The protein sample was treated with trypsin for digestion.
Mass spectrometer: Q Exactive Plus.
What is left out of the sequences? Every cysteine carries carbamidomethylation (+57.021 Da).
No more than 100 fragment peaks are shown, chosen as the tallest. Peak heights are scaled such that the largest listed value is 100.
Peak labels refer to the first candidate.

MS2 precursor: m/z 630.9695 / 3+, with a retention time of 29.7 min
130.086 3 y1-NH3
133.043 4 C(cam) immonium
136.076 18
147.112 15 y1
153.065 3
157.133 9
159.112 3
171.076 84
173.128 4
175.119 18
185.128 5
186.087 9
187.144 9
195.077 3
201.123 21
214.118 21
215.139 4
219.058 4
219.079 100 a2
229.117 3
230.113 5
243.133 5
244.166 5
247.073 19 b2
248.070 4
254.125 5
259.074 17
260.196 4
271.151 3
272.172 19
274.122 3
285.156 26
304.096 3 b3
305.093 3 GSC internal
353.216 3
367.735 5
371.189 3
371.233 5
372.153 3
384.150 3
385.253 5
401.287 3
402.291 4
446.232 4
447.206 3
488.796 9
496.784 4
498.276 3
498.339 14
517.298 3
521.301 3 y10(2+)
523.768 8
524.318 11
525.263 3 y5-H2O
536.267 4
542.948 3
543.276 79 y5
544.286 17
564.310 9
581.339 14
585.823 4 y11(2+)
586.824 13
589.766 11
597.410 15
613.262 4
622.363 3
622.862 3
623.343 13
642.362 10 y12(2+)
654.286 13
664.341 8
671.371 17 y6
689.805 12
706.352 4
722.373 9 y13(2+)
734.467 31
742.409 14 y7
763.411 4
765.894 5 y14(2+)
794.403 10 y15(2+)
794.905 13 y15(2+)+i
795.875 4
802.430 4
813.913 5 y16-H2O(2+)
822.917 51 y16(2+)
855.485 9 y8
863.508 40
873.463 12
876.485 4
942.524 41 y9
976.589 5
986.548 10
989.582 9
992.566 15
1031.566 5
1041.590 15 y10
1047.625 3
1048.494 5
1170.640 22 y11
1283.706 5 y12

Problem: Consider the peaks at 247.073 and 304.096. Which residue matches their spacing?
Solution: The residue mass of glycine (G) is 57.021, which matches the gap of 57.023.

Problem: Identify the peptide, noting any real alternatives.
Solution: DMGGSCIEVSLAKPPSDK
Certainty: near certain, 99%

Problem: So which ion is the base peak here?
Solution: That's a2 at m/z 219.079, in other words the first 2 residues (DM), charge 1+, minus CO.

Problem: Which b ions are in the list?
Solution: b2 and b3.

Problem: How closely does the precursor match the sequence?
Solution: The computed m/z is 630.9694; the error is therefore +0.2 ppm.